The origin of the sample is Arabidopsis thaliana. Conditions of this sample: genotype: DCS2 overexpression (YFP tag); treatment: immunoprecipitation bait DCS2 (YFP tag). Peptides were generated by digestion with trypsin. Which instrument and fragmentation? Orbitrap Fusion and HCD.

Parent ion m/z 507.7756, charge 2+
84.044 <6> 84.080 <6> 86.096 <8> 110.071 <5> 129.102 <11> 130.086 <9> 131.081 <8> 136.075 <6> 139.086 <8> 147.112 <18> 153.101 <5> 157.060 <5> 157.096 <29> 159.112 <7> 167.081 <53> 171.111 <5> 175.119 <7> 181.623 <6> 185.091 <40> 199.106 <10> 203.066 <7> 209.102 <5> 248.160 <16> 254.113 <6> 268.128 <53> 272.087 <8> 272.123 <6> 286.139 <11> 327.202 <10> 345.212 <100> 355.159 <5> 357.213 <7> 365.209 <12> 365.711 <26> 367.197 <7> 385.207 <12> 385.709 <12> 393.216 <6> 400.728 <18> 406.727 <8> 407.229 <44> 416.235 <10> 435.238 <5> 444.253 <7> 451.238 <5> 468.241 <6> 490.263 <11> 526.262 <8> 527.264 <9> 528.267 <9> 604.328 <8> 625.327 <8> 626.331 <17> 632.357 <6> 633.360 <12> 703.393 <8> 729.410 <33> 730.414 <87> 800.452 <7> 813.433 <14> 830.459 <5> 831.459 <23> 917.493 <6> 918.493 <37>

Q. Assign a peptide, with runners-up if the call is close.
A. PSTPSSIPTK [99%]

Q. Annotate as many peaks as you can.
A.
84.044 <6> [unassigned] 84.080 <6> [Imm-K-17] 86.096 <8> [Imm-L/I] 110.071 <5> [unassigned] 129.102 <11> [y1-18] 130.086 <9> [y1-17] 131.081 <8> [unassigned] 136.075 <6> [unassigned] 139.086 <8> [unassigned] 147.112 <18> [y1] 153.101 <5> [unassigned] 157.060 <5> [unassigned] 157.096 <29> [a2] 159.112 <7> [unassigned] 167.081 <53> [b2-18] 171.111 <5> [internal TP-28] 175.119 <7> [unassigned] 181.623 <6> [unassigned] 185.091 <40> [b2] 199.106 <10> [internal TP] 203.066 <7> [unassigned] 209.102 <5> [unassigned] 248.160 <16> [y2] 254.113 <6> [internal PSS-18] 268.128 <53> [b3-18] 272.087 <8> [unassigned] 272.123 <6> [internal PSS] 286.139 <11> [b3] 327.202 <10> [y3-18] 345.212 <100> [y3] 355.159 <5> [unassigned] 357.213 <7> [unassigned] 365.209 <12> [y7^2+] 365.711 <26> [unassigned] 367.197 <7> [unassigned] 385.207 <12> [internal PSSI] 385.709 <12> [unassigned] 393.216 <6> [unassigned] 400.728 <18> [unassigned] 406.727 <8> [y8-18^2+] 407.229 <44> [unassigned] 416.235 <10> [unassigned] 435.238 <5> [unassigned] 444.253 <7> [unassigned] 451.238 <5> [unassigned] 468.241 <6> [unassigned] 490.263 <11> [unassigned] 526.262 <8> [unassigned] 527.264 <9> [unassigned] 528.267 <9> [unassigned] 604.328 <8> [unassigned] 625.327 <8> [unassigned] 626.331 <17> [unassigned] 632.357 <6> [y6] 633.360 <12> [unassigned] 703.393 <8> [unassigned] 729.410 <33> [y7] 730.414 <87> [unassigned] 800.452 <7> [unassigned] 813.433 <14> [y8-17] 830.459 <5> [y8] 831.459 <23> [unassigned] 917.493 <6> [y9] 918.493 <37> [unassigned]

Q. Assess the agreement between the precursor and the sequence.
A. The deviation from the calculated m/z of 507.7769 is -2.6 ppm.